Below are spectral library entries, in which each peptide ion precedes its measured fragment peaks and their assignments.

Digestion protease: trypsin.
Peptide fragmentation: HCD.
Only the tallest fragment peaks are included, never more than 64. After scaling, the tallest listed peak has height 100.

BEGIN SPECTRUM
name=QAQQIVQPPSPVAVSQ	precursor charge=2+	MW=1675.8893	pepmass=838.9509
peak_mz, I, assignment
120.08, 14, 
129.10, 19, 
130.05, 7, y1-NH3
130.09, 7, 
136.08, 24, 
147.08, 21, y1
147.11, 11, 
159.09, 9, 
169.13, 10, internal PV-CO
173.13, 7, 
175.12, 19, 
183.11, 7, 
195.08, 6, 
197.13, 10, internal PV
201.12, 8, 
213.16, 6, internal IV
215.14, 10, 
216.10, 8, y2-H2O
217.08, 11, y2-NH3
228.13, 6, internal VQ
230.11, 38, 
234.11, 39, y2
242.15, 7, internal QI
243.13, 10, 
257.12, 8, internal QQ
268.17, 10, internal PVA
282.15, 8, internal PPS
311.14, 9, b3-NH3
328.16, 16, b3
367.24, 6, internal PVAV
419.23, 7, 
424.15, 8, 
439.19, 13, b4-NH3
442.16, 6, 
452.25, 6, internal PSPVA
456.22, 14, b4
478.27, 13, internal PPSPV
549.31, 22, internal PPSPVA
551.31, 7, 
552.28, 17, b5-NH3
569.31, 15, b5
600.34, 11, y6
605.29, 7, 
633.32, 7, 
648.38, 24, 
650.36, 6, b6-H2O
651.35, 11, b6-NH3
668.37, 15, b6
706.34, 9, 
735.41, 8, 
778.43, 12, b7-H2O
779.41, 10, b7-NH3
796.43, 21, b7
877.39, 8, 
881.47, 100, y9
980.50, 7, 
991.34, 12, 
1005.45, 10, 
1104.45, 18, 
1108.54, 6, 
1118.53, 12, 
1247.58, 7, 
1334.61, 26, 
1447.70, 15, 
END SPECTRUM
Probability correct: 99%

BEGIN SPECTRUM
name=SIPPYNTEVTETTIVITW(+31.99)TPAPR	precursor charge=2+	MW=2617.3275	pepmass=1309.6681
peak_mz, I, assignment
126.06, 3, 
129.10, 2, 
134.40, 5, 
134.46, 7, 
134.52, 5, 
136.08, 5, Imm-Y
138.05, 7, 
168.07, 2, 
173.13, 4, a2
175.12, 3, y1
183.15, 2, 
201.12, 2, b2
204.09, 3, 
255.15, 2, y2-NH3
272.17, 2, y2
358.18, 5, internal PPY
440.26, 4, y4
472.22, 5, internal PPYN
541.31, 3, y5
572.34, 2, 
573.27, 4, internal PPYNT
674.32, 2, 
702.31, 7, internal PPYNTE
740.43, 3, 
742.35, 4, y6-NH3
759.37, 2, y6
773.38, 3, b7
801.38, 7, 
853.47, 10, 
860.43, 7, y7
884.42, 2, b8-H2O
902.43, 3, b8
973.51, 8, y8
983.49, 2, b9-H2O
1031.47, 3, 
1072.58, 9, y9
1152.59, 1, y20-NH3++
1185.66, 5, y10
1186.65, 2, 
1187.61, 4, 
1192.11, 1, 
1200.61, 8, y21-H2O++
1201.11, 13, y21-NH3++
1209.62, 100, y21++
1211.09, 6, 
1213.57, 2, b11-H2O
1233.58, 2, 
1286.71, 6, y11
1328.65, 2, 
1346.65, 2, 
1387.76, 9, y12
1445.72, 2, 
1446.74, 2, 
1516.79, 6, y13
1558.80, 2, 
1617.85, 16, y14
1716.93, 7, y15
1717.90, 6, 
1718.93, 2, 
1845.95, 4, y16
1847.99, 2, 
1947.01, 4, y17
2061.09, 2, 
2062.06, 3, 
END SPECTRUM
Probability correct: 90%

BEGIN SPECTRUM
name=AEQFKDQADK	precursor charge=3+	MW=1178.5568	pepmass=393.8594
peak_mz, I, assignment
120.08, 25, Imm-F
127.09, 5, 
129.07, 12, 
129.10, 100, y1-H2O
130.09, 40, y1-NH3
136.08, 12, 
147.11, 53, y1
155.08, 18, 
157.13, 21, 
159.08, 6, 
173.09, 50, a2
175.12, 25, 
183.08, 8, b2-H2O
185.13, 11, 
197.13, 13, 
200.10, 5, 
201.09, 21, b2
204.13, 6, 
209.09, 6, 
211.11, 6, 
225.10, 9, 
239.11, 7, 
262.14, 8, y2
272.17, 8, 
294.16, 11, 
302.68, 13, 
304.16, 7, 
308.16, 8, 
314.17, 14, 
333.18, 8, y3
336.67, 6, 
352.68, 7, y6++
361.19, 6, 
384.24, 16, 
385.23, 7, 
386.22, 7, 
418.20, 13, 
426.22, 9, y7++
436.22, 6, 
443.26, 19, 
461.23, 5, y4
481.24, 19, y8-H2O++
481.74, 27, y8-NH3++
487.26, 6, 
498.23, 8, 
502.23, 5, 
519.25, 8, internal QFKD
529.23, 15, 
537.25, 6, 
545.75, 9, 
546.26, 6, 
547.25, 15, 
561.28, 5, 
575.27, 8, 
576.26, 17, y5
586.33, 10, 
601.33, 17, 
615.33, 5, 
627.33, 6, 
650.36, 5, 
672.37, 12, 
673.35, 5, 
704.36, 9, y6
851.41, 8, 
END SPECTRUM
Probability correct: 99%